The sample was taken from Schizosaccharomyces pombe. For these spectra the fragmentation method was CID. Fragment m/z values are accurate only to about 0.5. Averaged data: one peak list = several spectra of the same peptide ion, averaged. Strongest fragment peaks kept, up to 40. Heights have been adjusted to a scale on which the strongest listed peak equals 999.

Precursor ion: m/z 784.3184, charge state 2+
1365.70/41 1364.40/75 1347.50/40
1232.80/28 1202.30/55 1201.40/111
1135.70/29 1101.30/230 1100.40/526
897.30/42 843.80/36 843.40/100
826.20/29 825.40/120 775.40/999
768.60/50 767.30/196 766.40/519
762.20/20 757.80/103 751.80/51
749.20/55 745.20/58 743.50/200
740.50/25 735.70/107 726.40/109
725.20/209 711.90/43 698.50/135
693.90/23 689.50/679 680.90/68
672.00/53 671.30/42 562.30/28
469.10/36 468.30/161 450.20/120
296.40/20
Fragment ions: b5-H2O (450.20), b5 (468.30), b5 iso1 (469.10), y5 (562.30), y12-H2O++ (689.50), y12++ (698.50), y6 (725.20), parent-H2O++ (775.40), b8-H2O (825.40), b8 (843.40), y9 (1100.40), y9 iso1 (1101.30), y10 (1201.40), y10 iso1 (1202.30), b12-NH3 (1347.50), b12 (1364.40)
Possible peptides:
1) GDGHTPYDYENDGK (0.99)
Modifications: none
Chemical formula: C66H90N18O27
Calculated monoisotopic mass: 1566.6223 Da
Explained intensity: 65%
From protein: L-type lectin-like domain-containing protein C126.08c (SPCC126.08c, O94401)
Protein positions: 152-165
Species: Schizosaccharomyces pombe